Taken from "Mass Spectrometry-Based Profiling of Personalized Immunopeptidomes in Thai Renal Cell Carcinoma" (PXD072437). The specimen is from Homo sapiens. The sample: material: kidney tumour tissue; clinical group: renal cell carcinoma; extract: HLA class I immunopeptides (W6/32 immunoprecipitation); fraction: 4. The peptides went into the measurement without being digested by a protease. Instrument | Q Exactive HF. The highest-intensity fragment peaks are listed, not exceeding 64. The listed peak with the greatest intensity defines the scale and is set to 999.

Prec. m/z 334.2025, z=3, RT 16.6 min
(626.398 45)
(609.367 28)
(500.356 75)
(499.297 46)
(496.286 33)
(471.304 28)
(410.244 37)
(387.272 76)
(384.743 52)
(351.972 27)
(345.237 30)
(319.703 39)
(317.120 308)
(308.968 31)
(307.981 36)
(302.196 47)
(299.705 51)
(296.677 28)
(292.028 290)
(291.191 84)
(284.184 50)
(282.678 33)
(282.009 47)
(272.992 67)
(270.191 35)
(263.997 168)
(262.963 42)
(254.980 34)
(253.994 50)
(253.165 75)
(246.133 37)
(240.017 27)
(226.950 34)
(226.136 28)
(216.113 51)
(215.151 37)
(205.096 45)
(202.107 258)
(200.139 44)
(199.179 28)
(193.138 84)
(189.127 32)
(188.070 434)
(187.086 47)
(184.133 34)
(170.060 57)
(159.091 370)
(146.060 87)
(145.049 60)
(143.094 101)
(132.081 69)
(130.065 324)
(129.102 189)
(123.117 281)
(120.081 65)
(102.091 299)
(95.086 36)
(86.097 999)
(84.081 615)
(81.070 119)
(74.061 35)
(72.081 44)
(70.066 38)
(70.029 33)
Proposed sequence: KAKANLIGW 0.90
Modified residues: none
Molecular formula: C47H77N13O11
Precursor mass error: -0.9 ppm
Bonds covered: 3 of 8
Source protein: PH-interacting protein (PHIP, Q8WWQ0)
Taxon: Homo sapiens
Observed mass: 999.586 Da
Order not fixed by the main ion series: K1-A2, K3-L6, I7-G8
Peak identities: imm(K-NH3) (84.081), imm(L/I) (86.097), imm(W) (159.091), y1-H2O+ (187.086), b2+ (200.139), y1+ (205.096), b5-NH3+ (496.286), b6-NH3+ (609.367), b6+ (626.398)